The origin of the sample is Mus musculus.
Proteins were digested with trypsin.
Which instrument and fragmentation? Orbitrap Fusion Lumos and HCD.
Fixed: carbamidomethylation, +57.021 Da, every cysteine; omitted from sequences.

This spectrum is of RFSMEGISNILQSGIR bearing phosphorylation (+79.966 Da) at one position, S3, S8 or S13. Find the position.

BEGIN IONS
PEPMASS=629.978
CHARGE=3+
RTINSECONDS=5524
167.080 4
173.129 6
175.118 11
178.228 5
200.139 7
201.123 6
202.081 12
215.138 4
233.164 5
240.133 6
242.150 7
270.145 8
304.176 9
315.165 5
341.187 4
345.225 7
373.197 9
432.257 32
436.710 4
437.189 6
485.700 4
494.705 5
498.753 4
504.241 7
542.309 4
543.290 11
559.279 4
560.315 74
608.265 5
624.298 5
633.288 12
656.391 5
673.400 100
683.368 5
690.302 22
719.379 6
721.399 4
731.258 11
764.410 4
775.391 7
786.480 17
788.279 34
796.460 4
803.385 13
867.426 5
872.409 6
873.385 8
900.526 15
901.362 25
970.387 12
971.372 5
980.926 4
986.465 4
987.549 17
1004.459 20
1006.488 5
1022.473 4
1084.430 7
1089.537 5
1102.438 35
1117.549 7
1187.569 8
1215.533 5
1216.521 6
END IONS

The modified site is S3, giving RFS(ph)MEGISNILQSGIR. S3 accounts for b6 at 788.279, b7 at 901.362 and y9 at 987.549, which S8 cannot do. On the basis of y5 at 560.315, y6 at 673.400 and b9 at 1102.438, the site that fits is S3, not S13.

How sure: 0.99
Peak annotations: IS-CO internal (173.129); y1 (175.118); IS internal (201.123); SN internal (202.081); LQ internal (242.150); b2 (304.176); ISN internal (315.165); y3 (345.225); b3-H3PO4 (373.197); y4 (432.257); b8-H2O++ (485.700); b8++ (494.705); b4-H3PO4 (504.241); y5-H2O (542.309); y5-NH3 (543.290); b10-H3PO4++ (559.279); y5 (560.315); b10++ (608.265); p-NH3+++ (624.298); b5-H3PO4 (633.288); y6 (673.400); b6-H3PO4 (690.302); b5 (731.258); y7 (786.480); b6 (788.279); b7-H3PO4 (803.385); y8 (900.526); b7 (901.362); b8-H2O (970.387); b8-NH3 (971.372); y9 (987.549); b9-H3PO4 (1004.459); b9-H2O (1084.430); b9 (1102.438); b10-H3PO4 (1117.549); b10 (1215.533)